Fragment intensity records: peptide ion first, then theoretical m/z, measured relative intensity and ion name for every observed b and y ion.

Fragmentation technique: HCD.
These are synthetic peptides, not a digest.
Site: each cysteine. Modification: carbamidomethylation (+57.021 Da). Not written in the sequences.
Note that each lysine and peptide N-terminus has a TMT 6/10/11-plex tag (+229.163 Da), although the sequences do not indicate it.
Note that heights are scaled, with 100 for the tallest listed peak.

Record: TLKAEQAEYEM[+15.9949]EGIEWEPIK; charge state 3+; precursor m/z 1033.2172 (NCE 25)
mz:293.710 int:1.00 y3^2+
mz:376.276 int:9.00 y1
mz:489.360 int:1.00 y2
mz:501.323 int:3.00 b5^2+
mz:565.353 int:2.00 b6^2+
mz:586.413 int:54.98 y3
mz:600.871 int:2.00 b7^2+
mz:665.393 int:9.00 b8^2+
mz:715.455 int:18.01 y4
mz:746.924 int:7.00 b9^2+
mz:811.445 int:11.00 b10^2+
mz:884.963 int:9.00 b11^2+
mz:901.534 int:21.00 y5
mz:949.484 int:16.00 b12^2+
mz:977.995 int:10.00 b13^2+
mz:1030.577 int:21.00 y6
mz:1034.537 int:100.00 b14^2+
mz:1099.059 int:29.00 b15^2+
mz:1129.698 int:1.00 b6
mz:1143.661 int:4.00 y7
mz:1192.098 int:9.00 b16^2+
mz:1200.683 int:10.00 y8
mz:1256.620 int:28.00 b17^2+
mz:1329.778 int:5.00 b8
mz:1361.688 int:2.00 b19^2+
mz:1476.761 int:2.00 y10
mz:1492.841 int:2.00 b9
mz:1621.884 int:1.00 b10

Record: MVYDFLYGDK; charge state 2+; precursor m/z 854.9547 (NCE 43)
mz:361.211 int:100.00 b1
mz:376.276 int:75.00 y1
mz:460.279 int:47.00 b2
mz:491.303 int:9.00 y2
mz:548.324 int:26.00 y3
mz:623.342 int:11.00 b3
mz:711.387 int:23.00 y4
mz:738.369 int:93.02 b4
mz:824.472 int:6.00 y5
mz:885.438 int:25.00 b5
mz:971.540 int:10.00 y6
mz:998.522 int:10.00 b6
mz:1086.567 int:3.00 y7
mz:1249.630 int:3.00 y8

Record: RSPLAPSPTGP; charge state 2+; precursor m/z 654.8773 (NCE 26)
mz:116.071 int:12.00 y1
mz:173.092 int:27.00 y2
mz:371.193 int:64.99 y4
mz:426.269 int:7.00 b6^2+
mz:458.225 int:5.00 y5
mz:469.785 int:14.00 b7^2+
mz:473.303 int:5.00 b2
mz:555.277 int:47.00 y6
mz:568.835 int:71.00 b9^2+
mz:597.346 int:100.00 b10^2+
mz:626.314 int:18.99 y7
mz:683.440 int:13.00 b4
mz:754.477 int:46.00 b5
mz:836.451 int:6.00 y9
mz:923.483 int:5.00 y10
mz:938.562 int:35.01 b7
mz:1136.662 int:13.00 b9
mz:1193.684 int:7.00 b10

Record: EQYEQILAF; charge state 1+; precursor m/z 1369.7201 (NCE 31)
mz:359.213 int:10.00 b1
mz:487.271 int:18.99 b2
mz:650.335 int:15.00 b3
mz:779.377 int:43.99 b4
mz:907.436 int:100.00 b5
mz:1020.520 int:64.01 b6
mz:1133.604 int:43.99 b7
mz:1204.641 int:18.01 b8

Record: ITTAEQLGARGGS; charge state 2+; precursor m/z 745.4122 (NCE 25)
mz:343.254 int:100.00 b1
mz:376.194 int:6.00 y4
mz:444.302 int:27.00 b2
mz:447.231 int:3.00 y5
mz:504.252 int:17.00 y6
mz:545.350 int:15.00 b3
mz:616.387 int:16.00 b4
mz:617.337 int:8.00 y7
mz:635.869 int:96.00 b10^2+
mz:664.380 int:10.00 b11^2+
mz:692.891 int:23.00 b12^2+
mz:873.488 int:15.00 b6
mz:874.438 int:10.00 y9
mz:945.475 int:8.00 y10
mz:986.572 int:14.00 b7
mz:1043.593 int:5.00 b8
mz:1046.522 int:15.00 y11
mz:1114.631 int:3.00 b9
mz:1147.570 int:49.00 y12

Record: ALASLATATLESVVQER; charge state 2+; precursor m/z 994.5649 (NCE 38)
mz:175.119 int:45.00 y1
mz:301.207 int:100.00 b1
mz:304.162 int:7.00 y2
mz:414.291 int:87.99 b2
mz:432.220 int:9.00 y3
mz:485.328 int:77.98 b3
mz:531.289 int:11.00 y4
mz:572.361 int:83.98 b4
mz:630.357 int:6.00 y5
mz:685.445 int:50.00 b5
mz:717.389 int:43.99 y6
mz:756.482 int:54.00 b6
mz:846.432 int:13.00 y7
mz:857.529 int:27.00 b7
mz:928.567 int:17.00 b8
mz:959.516 int:14.00 y8
mz:1029.614 int:21.00 b9
mz:1060.563 int:26.00 y9
mz:1131.600 int:29.00 y10
mz:1142.698 int:3.00 b10
mz:1232.648 int:45.00 y11
mz:1271.741 int:11.00 b11
mz:1303.685 int:58.98 y12
mz:1358.773 int:6.00 b12
mz:1416.769 int:27.00 y13
mz:1457.841 int:1.00 b13
mz:1503.801 int:46.00 y14
mz:1574.838 int:41.99 y15
mz:1687.922 int:22.00 y16
mz:1814.011 int:5.00 b16

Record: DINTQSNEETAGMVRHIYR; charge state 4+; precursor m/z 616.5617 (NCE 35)
mz:175.119 int:85.01 y1
mz:338.182 int:12.00 y2
mz:345.197 int:68.99 b1
mz:422.251 int:4.00 y6^2+
mz:451.266 int:7.00 y3
mz:458.281 int:70.02 b2
mz:487.771 int:3.00 y7^2+
mz:516.282 int:23.00 y8^2+
mz:551.801 int:30.00 y9^2+
mz:572.324 int:100.00 b3
mz:588.325 int:20.00 y4
mz:602.324 int:58.01 y10^2+
mz:666.846 int:52.00 y11^2+
mz:673.372 int:26.00 b4
mz:731.367 int:36.01 y12^2+
mz:788.388 int:22.00 y13^2+
mz:801.430 int:12.00 b5
mz:831.904 int:47.00 y14^2+
mz:888.462 int:7.00 b6
mz:946.458 int:4.00 y16^2+

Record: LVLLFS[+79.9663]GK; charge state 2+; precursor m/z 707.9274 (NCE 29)
mz:343.254 int:75.98 b1
mz:376.276 int:27.00 y1
mz:433.297 int:100.00 y2
mz:442.323 int:62.01 b2
mz:555.407 int:68.02 b3
mz:747.364 int:20.00 y4
mz:815.559 int:20.00 b5
mz:973.532 int:22.00 y6
mz:1072.600 int:10.00 y7